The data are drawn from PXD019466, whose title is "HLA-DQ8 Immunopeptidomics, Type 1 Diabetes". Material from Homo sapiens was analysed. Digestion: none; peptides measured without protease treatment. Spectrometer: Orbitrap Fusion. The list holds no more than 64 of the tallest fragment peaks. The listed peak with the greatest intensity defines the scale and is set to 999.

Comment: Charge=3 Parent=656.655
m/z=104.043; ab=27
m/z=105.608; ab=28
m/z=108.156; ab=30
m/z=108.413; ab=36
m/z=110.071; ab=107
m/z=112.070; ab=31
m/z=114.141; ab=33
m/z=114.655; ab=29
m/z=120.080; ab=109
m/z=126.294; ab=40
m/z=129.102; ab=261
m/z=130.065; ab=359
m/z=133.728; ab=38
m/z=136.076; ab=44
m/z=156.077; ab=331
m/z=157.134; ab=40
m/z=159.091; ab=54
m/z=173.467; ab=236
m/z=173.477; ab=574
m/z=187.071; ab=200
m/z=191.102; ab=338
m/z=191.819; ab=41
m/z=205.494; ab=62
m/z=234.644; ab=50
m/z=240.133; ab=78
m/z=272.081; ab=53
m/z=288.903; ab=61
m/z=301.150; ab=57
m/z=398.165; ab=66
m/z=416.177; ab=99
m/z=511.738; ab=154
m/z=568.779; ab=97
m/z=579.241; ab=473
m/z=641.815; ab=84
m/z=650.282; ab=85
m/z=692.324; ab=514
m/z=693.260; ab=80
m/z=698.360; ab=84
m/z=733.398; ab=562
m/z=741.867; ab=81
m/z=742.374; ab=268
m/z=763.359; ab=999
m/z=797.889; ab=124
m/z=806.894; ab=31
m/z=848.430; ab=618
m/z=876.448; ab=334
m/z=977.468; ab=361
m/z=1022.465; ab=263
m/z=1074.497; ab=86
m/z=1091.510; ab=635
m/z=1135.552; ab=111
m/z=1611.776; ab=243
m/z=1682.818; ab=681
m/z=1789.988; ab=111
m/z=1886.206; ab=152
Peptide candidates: {"EGVAESLFLPRTDYSFH": "99%"}
Formula: C90H130N22O28
Calculated mass: 1966.9425 Da
Cleavages seen: 9 of 16
Measured neutral mass: 1966.943 Da
Order taken from the database: E1-G2, P10-F16
Fragment assignments:
mz,ion
1682.818,y14+
156.077,y1+
1022.465,y8+
1611.776,y13+
187.071,b2+
511.738,y8++
1135.552,y9+
120.080,Imm-F
110.071,Imm-H
698.360,y11++
641.815,y10++
741.867,y12++
136.076,Imm-Y